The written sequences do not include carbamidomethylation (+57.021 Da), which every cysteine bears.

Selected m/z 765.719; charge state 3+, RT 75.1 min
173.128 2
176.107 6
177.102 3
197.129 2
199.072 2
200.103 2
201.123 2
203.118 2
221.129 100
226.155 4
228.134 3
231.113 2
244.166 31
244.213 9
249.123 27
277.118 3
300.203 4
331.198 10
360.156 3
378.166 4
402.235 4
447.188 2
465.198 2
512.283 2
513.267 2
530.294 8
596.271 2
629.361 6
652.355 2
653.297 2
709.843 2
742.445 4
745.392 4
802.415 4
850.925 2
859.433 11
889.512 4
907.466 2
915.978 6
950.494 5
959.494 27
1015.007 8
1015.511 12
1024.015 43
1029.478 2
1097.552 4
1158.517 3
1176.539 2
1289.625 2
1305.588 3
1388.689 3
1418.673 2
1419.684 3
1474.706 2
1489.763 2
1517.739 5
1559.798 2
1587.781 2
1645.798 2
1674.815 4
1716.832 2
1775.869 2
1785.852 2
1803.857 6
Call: TFESLNNWREEFLVQASPK
Confidence: confident, 99%
Modifications: none
Matched intensity: 80%
Bond coverage: 15 of 18
Measured neutral mass: 2294.135 Da
Residues whose order the peaks leave open: R9-E11, P18-K19
Annotated peaks: {"a2": 221.13, "y17++": 1024.02, "y2": 244.17, "y16++": 959.49, "b2": 249.12, "y17-NH3++": 1015.51, "y14++": 859.43, "y3": 331.20, "y17-H2O++": 1015.01, "y5": 530.29, "y6": 629.36, "y15++": 915.98, "y16-H2O++": 950.49, "y13++": 802.42, "y2-H2O": 226.16, "y12++": 745.39, "y4": 402.24, "b3": 378.17, "y8": 889.51, "y7": 742.45, "y18++": 1097.55, "b3-H2O": 360.16, "int(LN)": 228.13, "int(FE)": 277.12, "b4-H2O": 447.19, "y11++": 652.36, "int(SL)": 201.12, "y5-NH3": 513.27, "int(QA)": 200.10, "y5-H2O": 512.28, "b4": 465.20, "y14-NH3++": 850.93, "int(SL-CO)": 173.13, "b2-H2O": 231.11, "y15-NH3++": 907.47}

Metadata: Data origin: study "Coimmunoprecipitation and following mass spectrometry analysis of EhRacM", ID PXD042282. The sample material stems from Entamoeba histolytica HM-1:IMSS. The sample: strain: HM-1:IMSS; material: trophozoites; genotype: empty vector (pEhEx-HA mock); treatment: DSP crosslinking; medium: BIS medium; extract: anti-HA co-immunoprecipitation eluate. Proteins were cut into peptides with trypsin. Which instrument? Orbitrap Fusion Lumos.